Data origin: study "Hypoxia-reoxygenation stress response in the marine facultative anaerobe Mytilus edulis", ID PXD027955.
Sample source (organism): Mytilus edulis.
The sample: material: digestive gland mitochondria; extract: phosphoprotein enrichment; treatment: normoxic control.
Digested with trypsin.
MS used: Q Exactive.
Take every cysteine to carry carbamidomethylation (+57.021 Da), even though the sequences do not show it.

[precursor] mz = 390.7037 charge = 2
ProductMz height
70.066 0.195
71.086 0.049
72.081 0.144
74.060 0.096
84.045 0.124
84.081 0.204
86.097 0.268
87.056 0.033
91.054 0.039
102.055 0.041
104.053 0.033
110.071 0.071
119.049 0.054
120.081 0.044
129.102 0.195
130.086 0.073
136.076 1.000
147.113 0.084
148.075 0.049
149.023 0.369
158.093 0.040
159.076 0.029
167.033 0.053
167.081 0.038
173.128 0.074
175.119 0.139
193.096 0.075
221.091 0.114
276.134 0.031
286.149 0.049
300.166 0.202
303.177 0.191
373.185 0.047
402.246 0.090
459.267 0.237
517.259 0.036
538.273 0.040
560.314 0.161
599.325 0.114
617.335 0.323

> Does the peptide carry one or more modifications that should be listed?
None.

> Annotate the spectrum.
72.08: imm(V)
74.06: imm(T)
136.08: imm(Y)
158.09: y1-NH3
159.08: internal GT
175.12: y1
193.10: a2
221.09: b2
286.15: y3-NH3
300.17: y7-H2O²⁺
303.18: y3
402.25: y4
459.27: y5
560.31: y6
599.33: y7-H2O
617.34: y7

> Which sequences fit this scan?
1) YGTGVGAR, almost certain, 99%